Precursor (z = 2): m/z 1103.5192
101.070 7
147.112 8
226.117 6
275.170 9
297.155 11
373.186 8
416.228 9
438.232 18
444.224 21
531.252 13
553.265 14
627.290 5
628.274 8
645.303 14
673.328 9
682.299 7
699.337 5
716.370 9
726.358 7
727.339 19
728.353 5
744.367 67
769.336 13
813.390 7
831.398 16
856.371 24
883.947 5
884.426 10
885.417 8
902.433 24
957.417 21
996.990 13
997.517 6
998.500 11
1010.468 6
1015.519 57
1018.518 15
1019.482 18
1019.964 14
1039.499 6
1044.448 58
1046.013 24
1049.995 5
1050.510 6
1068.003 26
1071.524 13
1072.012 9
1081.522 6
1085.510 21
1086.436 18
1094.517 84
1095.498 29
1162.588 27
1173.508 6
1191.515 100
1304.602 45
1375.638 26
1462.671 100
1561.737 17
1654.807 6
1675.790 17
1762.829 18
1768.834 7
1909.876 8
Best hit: APQFSNVSAIFSTSSEDYQK
Reliability: 99%
Modified residues: none | Calculated monoisotopic mass: 2205.0226 Da | Matched intensity: 84% | Bond coverage: 19 of 19 | Observed mass: 2205.024 Da | Residues the ladder does not order: none
Peak identities: {"101.070": "imm. Q", "147.112": "y1", "226.117": "int. PQ", "275.170": "y2", "297.155": "b3", "373.186": "int. PQF", "416.228": "a4", "438.232": "y3", "444.224": "b4", "531.252": "b5", "553.265": "y4", "627.290": "b6-H2O", "628.274": "b6-NH3", "645.303": "b6", "673.328": "int. PQFSNV", "682.299": "y5", "716.370": "a7", "726.358": "b7-H2O", "727.339": "b7-NH3", "744.367": "b7", "769.336": "y6", "813.390": "b8-H2O", "831.398": "b8", "856.371": "y7", "884.426": "b9-H2O", "885.417": "b9-NH3", "902.433": "b9", "957.417": "y8", "997.517": "b10-H2O", "998.500": "b10-NH3", "1010.468": "y18-H2O++", "1015.519": "b10", "1019.482": "y18++", "1044.448": "y9", "1068.003": "y19++", "1094.517": "precursor-H2O++", "1162.588": "b11", "1173.508": "y10-H2O", "1191.515": "y10", "1304.602": "y11", "1375.638": "y12", "1462.671": "y13", "1561.737": "y14", "1675.790": "y15", "1762.829": "y16", "1768.834": "b17", "1909.876": "y17"}

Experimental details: Sample details: run type: standard. The fragmentation method was HCD. These are synthetic peptides, not a digest.